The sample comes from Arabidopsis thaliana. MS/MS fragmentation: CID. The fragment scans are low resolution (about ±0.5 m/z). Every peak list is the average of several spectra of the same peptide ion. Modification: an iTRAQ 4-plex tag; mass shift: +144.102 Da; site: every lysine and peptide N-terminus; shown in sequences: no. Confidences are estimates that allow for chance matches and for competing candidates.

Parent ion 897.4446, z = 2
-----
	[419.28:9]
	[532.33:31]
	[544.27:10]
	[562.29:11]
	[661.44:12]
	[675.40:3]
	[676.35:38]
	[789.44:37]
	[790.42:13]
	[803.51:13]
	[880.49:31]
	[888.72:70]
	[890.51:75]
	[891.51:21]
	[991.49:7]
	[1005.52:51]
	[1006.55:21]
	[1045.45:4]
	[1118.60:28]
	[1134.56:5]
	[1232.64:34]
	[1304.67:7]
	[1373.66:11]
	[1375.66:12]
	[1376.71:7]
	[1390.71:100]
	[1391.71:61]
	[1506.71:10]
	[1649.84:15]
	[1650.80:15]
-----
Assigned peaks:
m/z 419.28: y(3) +MIR
m/z 532.33: y(4) +I
m/z 661.44: y(5) +E
m/z 803.51: y(7) +AA
m/z 890.51: y(8) +S
m/z 1005.52: y(9) +D
m/z 1118.60: y(10) +L
m/z 1232.64: y(11) +N
m/z 1390.71: y(13) +SA
m/z 562.29: b(5)
m/z 676.35: b(6) +N
m/z 789.44: b(7) +L
m/z 991.49: b(9) +DS
m/z 1375.66: b(13)
m/z 1506.71: b(14) +M
m/z 1373.66: y(13)-17
m/z 544.27: b(5)-18
m/z 1045.45: b(10)-17
m/z 888.72: prec-18^2
m/z 790.42: b(7) iso1
m/z 891.51: y(8) iso1
m/z 1006.55: y(9) iso1
m/z 1376.71: b(13) iso1
m/z 1391.71: y(13) iso1
Peptide matches: {"GSDSANLDSAAEIMIR": 0.99}
Modified residues: only the fixed ones
Chemical formula: C70[13C]3H124N21[15N]O28S
Explained intensity: 90%
Bonds covered: 10 of 15
Stretches of unproven order: G1-D3, S4-A5, I15-R16